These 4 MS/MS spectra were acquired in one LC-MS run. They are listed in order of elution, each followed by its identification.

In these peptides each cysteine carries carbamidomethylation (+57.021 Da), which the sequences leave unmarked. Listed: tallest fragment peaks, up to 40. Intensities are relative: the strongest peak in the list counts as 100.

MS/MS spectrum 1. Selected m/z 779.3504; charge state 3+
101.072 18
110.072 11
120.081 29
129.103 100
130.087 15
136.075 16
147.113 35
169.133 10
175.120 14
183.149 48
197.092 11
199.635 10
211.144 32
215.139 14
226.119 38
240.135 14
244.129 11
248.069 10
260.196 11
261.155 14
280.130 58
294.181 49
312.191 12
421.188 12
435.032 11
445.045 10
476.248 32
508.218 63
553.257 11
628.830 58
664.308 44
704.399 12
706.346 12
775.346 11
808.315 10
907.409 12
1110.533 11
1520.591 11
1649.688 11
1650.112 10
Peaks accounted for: y1 +K = 147.113, y2 +N = 261.155, y3 +C = 421.188, y4 +S = 508.218, y6 +GV = 664.308, b3 +[-17.0265]-QAP = 280.130, y1-H2O = 129.103, y1-NH3 = 130.087, y2-NH3 = 244.129, y7-NH3 = 775.346, b5-H2O = 476.248, internal-PLT-H2O = 294.181, internal-PLT = 312.191, imm Q = 101.072, imm Y = 136.075
Candidates, best first:
  [-17.0265]-QAPLTYEKEEEQDQGVSCNK (90%)
Modified residues: cyclisation to pyroglutamate on the N-terminus; Molecular formula: C97H150N26O39S; Calculated mass: 2335.0274 Da; Precursor mass error: +0.8 ppm

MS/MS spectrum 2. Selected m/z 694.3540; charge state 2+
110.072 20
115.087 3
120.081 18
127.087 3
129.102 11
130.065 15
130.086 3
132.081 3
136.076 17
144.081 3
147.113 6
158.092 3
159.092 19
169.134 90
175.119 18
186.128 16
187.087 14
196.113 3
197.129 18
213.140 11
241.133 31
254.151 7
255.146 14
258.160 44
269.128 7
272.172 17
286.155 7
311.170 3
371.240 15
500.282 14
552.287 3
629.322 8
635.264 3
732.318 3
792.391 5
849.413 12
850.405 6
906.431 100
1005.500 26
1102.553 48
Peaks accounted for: y1 +R = 175.119, y2 +P = 272.172, y3 +V = 371.240, y4 +E = 500.282, y5 +E = 629.322, y6 +Y = 792.391, y7 +G = 849.413, y8 +G = 906.431, y9 +V = 1005.500, y10 +P = 1102.553, b2 +WV = 286.155, y1-NH3 = 158.092, y2-NH3 = 255.146, a2 = 258.160, internal-VP-CO = 169.134, internal-VP = 197.129, internal-PVG = 254.151, internal-PVGG = 311.170, imm Y = 136.076, imm W = 159.092
Candidates, best first:
  WVPVGGYEEVPR (99%)
Modified residues: none; Molecular formula: C65H94N16O18; Calculated mass: 1386.6932 Da; Precursor mass error: +0.2 ppm

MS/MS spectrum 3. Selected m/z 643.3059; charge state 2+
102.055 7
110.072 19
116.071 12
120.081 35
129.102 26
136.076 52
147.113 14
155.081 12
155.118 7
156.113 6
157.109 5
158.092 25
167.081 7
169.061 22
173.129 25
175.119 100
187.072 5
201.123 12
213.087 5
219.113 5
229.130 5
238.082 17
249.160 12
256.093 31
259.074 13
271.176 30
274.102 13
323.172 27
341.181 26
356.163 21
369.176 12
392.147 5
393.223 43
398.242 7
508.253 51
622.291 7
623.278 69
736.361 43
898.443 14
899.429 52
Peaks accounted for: y1 +R = 175.119, y3 +FA = 393.223, y4 +D = 508.253, y5 +N[+0.9840] = 623.278, y6 +L = 736.361, y7 +Y = 899.429, b2 +EG = 187.072, b3 +S = 274.102, y1-H2O = 157.109, y1-NH3 = 158.092, y2-NH3 = 229.130, b2-H2O = 169.061, b3-H2O = 256.093, b4-H2O = 369.176, a1 = 102.055, internal-SI-CO = 173.129, internal-SI = 201.123, internal-FA = 219.113, imm F = 120.081, imm Y = 136.076
Candidates, best first:
  EGSIYLN[+0.9840]DFAR (99%)
Modified residues: deamidation on N7; Molecular formula: C57H84N14O20; Calculated mass: 1284.5986 Da; Precursor mass error: -1.1 ppm

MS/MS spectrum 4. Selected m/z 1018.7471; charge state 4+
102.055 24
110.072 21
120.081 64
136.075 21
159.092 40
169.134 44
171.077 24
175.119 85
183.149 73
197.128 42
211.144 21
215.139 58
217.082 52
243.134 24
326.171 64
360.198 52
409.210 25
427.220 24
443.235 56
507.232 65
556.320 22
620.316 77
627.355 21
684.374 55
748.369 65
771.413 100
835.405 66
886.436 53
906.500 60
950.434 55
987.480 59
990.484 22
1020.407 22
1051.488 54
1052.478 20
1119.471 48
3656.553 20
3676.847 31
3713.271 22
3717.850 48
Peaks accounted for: y1 +R = 175.119, y3 +AN = 360.198, y4 +M[+15.9949] = 507.232, y5 +L = 620.316, y7 +GA = 748.369, y8 +S = 835.405, y9 +D = 950.434, y10 +T = 1051.488, b9 = 1020.407, b10 +V = 1119.471, y4-CH4SO = 443.235, y5-CH4SO = 556.320, y6-CH4SO = 627.355, y7-CH4SO = 684.374, y8-CH4SO = 771.413, y9-CH4SO = 886.436, y10-CH4SO = 987.480, internal-PLD = 326.171, internal-PLDT = 427.220, imm E = 102.055, imm H = 110.072, imm W = 159.092
Candidates, best first:
  WGSECLATDVPLDTLESNLQHLSVLELTDSGALM[+15.9949]ANR (90%)
Modified residues: oxidation on M34; Molecular formula: C173H279N47O62S2; Calculated mass: 4070.9565 Da; Precursor mass error: +0.7 ppm

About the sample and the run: Species: Homo sapiens. Conditions of this sample: strain: primary human umbilical vein endothelial cells (HUVEC); material: cells; extract: nuclear protein fraction; treatment: untreated control; method: Q Exactive, data-dependent label-free. Digested with trypsin. Fragmentation was done with HCD.